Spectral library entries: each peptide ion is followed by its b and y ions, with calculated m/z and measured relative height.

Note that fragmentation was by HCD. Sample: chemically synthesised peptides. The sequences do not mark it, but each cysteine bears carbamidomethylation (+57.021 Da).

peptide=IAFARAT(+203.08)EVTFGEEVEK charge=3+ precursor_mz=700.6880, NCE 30
690.33:100 "y6" / 958.47:89 "y15 2+" / 276.16:85 "y2" / 938.45:83 "y8" / 375.22:71 "y3" / 837.40:68 "y7" / 147.11:60 "y1" / 185.13:46 "b2"
504.27:45 "y4" / 993.99:30 "y16 2+" / 1037.52:30 "y9" / 559.34:16 "b5" / 419.20:7 "y7 2+" / 630.37:7 "b6" / 884.93:7 "y14 2+" / 332.20:6 "b3"

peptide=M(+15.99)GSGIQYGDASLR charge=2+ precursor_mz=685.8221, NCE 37
446.27:100 "y4" / 205.06:80 "b2" / 781.38:55 "y7" / 909.44:50 "y8" / 618.32:48 "y6" / 175.12:37 "y1" / 349.12:21 "b4" / 1079.55:21 "y10"
292.10:17 "b3" / 375.24:12 "y3" / 1022.53:9 "y9" / 288.20:8 "y2" / 561.30:8 "y5" / 1166.58:8 "y11" / 1223.60:6 "y12" / 462.20:5 "b5"

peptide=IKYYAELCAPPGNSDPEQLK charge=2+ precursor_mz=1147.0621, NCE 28
1181.58:100 "y11" / 1112.54:67 "b9" / 614.35:60 "y5" / 1252.62:22 "y12" / 881.48:20 "b7" / 1041.51:16 "b8" / 1084.53:16 "y10" / 1412.65:16 "y13"
768.39:11 "b6" / 242.19:7 "b2" / 987.47:7 "y9" / 1525.73:7 "y14" / 388.26:4 "y3" / 405.25:4 "b3" / 816.41:4 "y7" / 1209.60:4 "b10"
1679.77:4 "b15" / 639.35:2 "b5"

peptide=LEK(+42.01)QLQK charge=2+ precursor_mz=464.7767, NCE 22
686.42:100 "y5" / 243.13:40 "b2" / 815.46:38 "y6" / 147.11:32 "y1" / 516.31:18 "y4" / 413.24:15 "b3" / 408.23:14 "y6 2+" / 343.71:11 "y5 2+"
654.38:11 "b5" / 782.44:11 "b6" / 275.17:10 "y2" / 541.30:9 "b4" / 388.26:4 "y3"

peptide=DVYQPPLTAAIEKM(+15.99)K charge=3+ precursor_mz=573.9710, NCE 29
607.84:100 "y11 2+" / 215.10:8 "b2" / 559.32:6 "y10 2+" / 1214.68:5 "y11" / 664.37:4 "y5" / 753.41:4 "y13 2+" / 378.17:3 "b3" / 147.11:2 "y1"
294.15:2 "y2" / 907.49:2 "y8" / 1117.63:2 "y10" / 422.24:1 "y3" / 551.29:1 "y4" / 671.87:1 "y12 2+" / 806.44:1 "y7"

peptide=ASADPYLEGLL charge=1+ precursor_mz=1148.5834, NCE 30
718.34:100 "b7" / 605.26:90 "b6" / 847.38:74 "b8" / 904.40:72 "b9" / 804.45:62 "y7" / 345.14:61 "b4" / 442.19:23 "b5" / 1017.49:23 "b10"
159.08:17 "b2" / 544.33:13 "y5" / 230.11:9 "b3"